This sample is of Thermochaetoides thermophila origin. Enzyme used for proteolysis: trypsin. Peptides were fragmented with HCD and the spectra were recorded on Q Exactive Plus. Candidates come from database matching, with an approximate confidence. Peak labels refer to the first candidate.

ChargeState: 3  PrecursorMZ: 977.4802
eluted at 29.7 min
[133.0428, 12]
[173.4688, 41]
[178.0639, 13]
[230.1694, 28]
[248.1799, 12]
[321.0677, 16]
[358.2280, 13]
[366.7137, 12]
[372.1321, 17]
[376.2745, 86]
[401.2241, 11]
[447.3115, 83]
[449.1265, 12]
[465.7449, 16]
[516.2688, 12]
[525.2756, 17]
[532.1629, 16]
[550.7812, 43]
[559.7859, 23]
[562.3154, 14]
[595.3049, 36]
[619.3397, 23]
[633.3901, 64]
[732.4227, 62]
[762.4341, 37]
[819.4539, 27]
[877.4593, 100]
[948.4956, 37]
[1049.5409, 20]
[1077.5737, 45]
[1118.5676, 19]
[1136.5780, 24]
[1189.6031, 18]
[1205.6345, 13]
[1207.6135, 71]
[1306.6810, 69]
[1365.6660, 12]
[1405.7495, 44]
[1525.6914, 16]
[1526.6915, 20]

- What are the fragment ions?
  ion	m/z
Imm-C(cam)	133.0428
whole tag	230.1694
internal C[Carbamidomethyl]C[Carbamidomethyl]	321.0677
b1	358.2280
y1	376.2745
y2	447.3115
internal C[Carbamidomethyl]C[Carbamidomethyl]Q	449.1265
b3	562.3154
b4	619.3397
y3	633.3901
b5	732.4227
y4	762.4341
b6	819.4539
y5	877.4593
b7	948.4956
b8	1049.5409
y7	1077.5737
b9-H2O	1118.5676
b9	1136.5780
b10-H2O	1189.6031
y8	1205.6345
b10	1207.6135
b11	1306.6810
y9	1365.6660
b12	1405.7495
y10	1525.6914
y10 13C	1526.6915

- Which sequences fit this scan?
  [TMT6plex]-QGFGLSETSAVVC[Carbamidomethyl]C[Carbamidomethyl]QTVDEWAK[TMT6plex] (confidence 0.99)

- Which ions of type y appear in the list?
  y1, y2, y3, y4, y5, y7, y8, y9 and y10.